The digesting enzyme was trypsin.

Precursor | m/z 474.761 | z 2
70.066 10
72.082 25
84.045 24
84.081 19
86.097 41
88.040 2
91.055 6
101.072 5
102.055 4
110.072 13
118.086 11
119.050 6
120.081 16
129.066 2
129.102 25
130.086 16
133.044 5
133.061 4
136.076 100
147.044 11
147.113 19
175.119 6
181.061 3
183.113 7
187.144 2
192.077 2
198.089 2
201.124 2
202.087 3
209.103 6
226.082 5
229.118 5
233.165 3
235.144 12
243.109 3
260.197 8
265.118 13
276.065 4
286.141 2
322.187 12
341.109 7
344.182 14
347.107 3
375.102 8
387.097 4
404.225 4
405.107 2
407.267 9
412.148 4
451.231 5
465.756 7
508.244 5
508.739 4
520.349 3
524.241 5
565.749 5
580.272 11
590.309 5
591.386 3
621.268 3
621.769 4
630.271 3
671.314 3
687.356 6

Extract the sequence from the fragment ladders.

The precursor is at m/z 474.761, its charge is 2+, and its neutral mass is 947.507 Da.

y series (read from the C-terminus; start 19.018, water plus a proton):
y1 147.113: +128.095 = K
y2 260.197: +113.084 = L/I
y3 407.267: +147.070 = F
y4 520.349: +113.082 = L/I
y5 591.386: +71.037 = A
Step from the final y ion to the whole peptide (MH+): 357.13 = an unread stretch

Result: <357.13>ALFLK, incomplete where a mass is shown. Each L may be isoleucine.

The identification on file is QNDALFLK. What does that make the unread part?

357.13: QND, 357.128 by calculation
Calculated mass 947.508 Da; observed 947.507 Da.

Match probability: 99%
Fragment annotation: 84.045 imm. Q-NH3 | 84.081 imm. K-NH3 | 86.097 imm. L/I | 88.040 imm. D | 101.072 a1 | 120.081 imm. F | 129.102 y1-H2O | 130.086 y1-NH3 | 147.113 y1 | 226.082 b2-NH3 | 243.109 b2 | 260.197 y2 | 341.109 b3-NH3 | 407.267 y3 | 412.148 b4-NH3 | 465.756 precursor-H2O^2 | 520.349 y4 | 524.241 b5-H2O | 591.386 y5 | 671.314 b6-H2O